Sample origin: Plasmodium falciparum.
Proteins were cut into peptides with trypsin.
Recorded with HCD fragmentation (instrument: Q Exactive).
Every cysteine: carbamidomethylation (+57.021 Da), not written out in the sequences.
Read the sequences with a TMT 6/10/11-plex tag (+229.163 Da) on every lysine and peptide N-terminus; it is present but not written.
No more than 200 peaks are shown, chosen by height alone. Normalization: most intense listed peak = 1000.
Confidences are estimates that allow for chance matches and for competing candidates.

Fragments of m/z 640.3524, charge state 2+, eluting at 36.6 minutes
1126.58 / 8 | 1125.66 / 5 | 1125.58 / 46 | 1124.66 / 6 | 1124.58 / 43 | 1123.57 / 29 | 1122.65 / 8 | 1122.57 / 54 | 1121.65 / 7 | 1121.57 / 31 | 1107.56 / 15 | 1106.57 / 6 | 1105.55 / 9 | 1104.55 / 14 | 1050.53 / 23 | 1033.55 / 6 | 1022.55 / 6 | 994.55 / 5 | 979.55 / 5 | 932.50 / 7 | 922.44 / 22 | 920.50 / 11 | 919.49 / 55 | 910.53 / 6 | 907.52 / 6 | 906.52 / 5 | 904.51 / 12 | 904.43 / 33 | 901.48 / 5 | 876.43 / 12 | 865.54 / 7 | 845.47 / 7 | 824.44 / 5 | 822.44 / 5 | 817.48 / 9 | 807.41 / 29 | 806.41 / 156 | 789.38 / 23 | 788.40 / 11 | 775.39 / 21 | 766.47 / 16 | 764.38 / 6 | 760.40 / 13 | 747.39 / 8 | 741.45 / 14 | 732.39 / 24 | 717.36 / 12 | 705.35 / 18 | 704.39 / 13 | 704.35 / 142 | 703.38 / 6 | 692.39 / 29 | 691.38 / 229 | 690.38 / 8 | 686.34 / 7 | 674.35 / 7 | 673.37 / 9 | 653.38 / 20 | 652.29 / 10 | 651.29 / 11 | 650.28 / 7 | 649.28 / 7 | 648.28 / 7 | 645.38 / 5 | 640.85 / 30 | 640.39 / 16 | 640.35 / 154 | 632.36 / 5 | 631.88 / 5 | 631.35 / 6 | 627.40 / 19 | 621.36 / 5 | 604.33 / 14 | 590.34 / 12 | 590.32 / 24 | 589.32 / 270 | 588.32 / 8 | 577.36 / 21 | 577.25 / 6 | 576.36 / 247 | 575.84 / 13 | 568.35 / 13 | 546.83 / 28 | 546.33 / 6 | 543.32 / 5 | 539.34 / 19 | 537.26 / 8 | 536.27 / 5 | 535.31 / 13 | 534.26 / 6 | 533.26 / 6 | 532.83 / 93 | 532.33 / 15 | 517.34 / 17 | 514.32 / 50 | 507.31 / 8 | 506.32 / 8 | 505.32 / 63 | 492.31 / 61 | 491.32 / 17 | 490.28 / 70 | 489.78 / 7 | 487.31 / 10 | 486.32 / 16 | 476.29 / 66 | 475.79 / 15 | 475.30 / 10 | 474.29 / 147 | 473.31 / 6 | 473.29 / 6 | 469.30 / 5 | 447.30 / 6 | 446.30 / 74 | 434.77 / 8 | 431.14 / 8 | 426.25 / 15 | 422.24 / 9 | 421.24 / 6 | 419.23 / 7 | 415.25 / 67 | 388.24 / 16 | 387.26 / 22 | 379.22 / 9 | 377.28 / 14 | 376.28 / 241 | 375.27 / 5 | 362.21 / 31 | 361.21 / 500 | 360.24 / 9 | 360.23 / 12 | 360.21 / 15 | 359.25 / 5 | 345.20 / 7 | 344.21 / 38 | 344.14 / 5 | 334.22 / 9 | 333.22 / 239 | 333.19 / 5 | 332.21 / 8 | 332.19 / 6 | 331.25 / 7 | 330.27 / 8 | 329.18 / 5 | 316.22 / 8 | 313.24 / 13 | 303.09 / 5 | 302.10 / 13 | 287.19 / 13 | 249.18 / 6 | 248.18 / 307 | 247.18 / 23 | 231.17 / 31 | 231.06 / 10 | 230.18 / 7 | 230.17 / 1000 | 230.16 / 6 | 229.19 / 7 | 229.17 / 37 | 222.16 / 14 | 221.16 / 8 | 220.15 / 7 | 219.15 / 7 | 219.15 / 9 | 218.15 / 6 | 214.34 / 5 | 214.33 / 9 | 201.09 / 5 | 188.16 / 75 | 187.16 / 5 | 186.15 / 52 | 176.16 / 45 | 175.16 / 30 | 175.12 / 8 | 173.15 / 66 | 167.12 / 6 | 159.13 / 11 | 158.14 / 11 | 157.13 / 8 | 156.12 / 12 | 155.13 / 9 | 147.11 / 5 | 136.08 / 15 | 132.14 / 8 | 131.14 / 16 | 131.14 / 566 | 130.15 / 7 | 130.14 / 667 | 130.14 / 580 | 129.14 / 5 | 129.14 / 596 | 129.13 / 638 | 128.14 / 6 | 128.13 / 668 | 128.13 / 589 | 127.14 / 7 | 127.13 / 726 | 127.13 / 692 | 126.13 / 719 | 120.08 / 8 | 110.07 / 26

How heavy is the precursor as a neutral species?
1278.690 Da. Working: subtract the proton mass 1.00728 from the m/z, then multiply by 2.

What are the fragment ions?
126.13 → reporter ion
127.13 → reporter ion
127.13 → reporter ion
127.14 → reporter ion
128.13 → reporter ion
128.13 → reporter ion
128.14 → reporter ion
129.13 → reporter ion
129.14 → reporter ion
129.14 → reporter ion
130.14 → reporter ion
130.14 → reporter ion
130.15 → reporter ion
131.14 → reporter ion
131.14 → reporter ion
132.14 → reporter ion iso1
201.09 → int. AE
230.17 → whole tag
231.06 → int. N(deam)D
231.17 → whole tag iso1
302.10 → int. N(deam)DA
333.22 → a1
334.22 → a1 iso1
344.14 → int. IN(deam)D
359.25 → y1-17
361.21 → b1
362.21 → b1 iso1
376.28 → y1
377.28 → y1 iso1
431.14 → int. N(deam)DAE
446.30 → a2
447.30 → a2 iso1
474.29 → b2
475.30 → b2 iso1
487.31 → y2-18
505.32 → y2
506.32 → y2 iso1
576.36 → y3
577.36 → y3 iso1
589.32 → b3
590.32 → b3 iso1
631.35 → parent-18^2
640.35 → parent^2
640.85 → parent^2 iso1
673.37 → y4-18
674.35 → y4-17
686.34 → b4-18
691.38 → y4
692.39 → y4 iso1
704.35 → b4
705.35 → b4 iso1
747.39 → a5
775.39 → b5
788.40 → y5-18
789.38 → y5-17
806.41 → y5
807.41 → y5 iso1
876.43 → a6
901.48 → y6-18
904.43 → b6
919.49 → y6
920.50 → y6 iso1

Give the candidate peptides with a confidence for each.
* MIN(deam)DAEK | 99%

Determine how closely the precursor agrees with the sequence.
The calculated m/z equals 640.3520; accordingly, the error equals +0.6 ppm.

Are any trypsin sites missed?
None.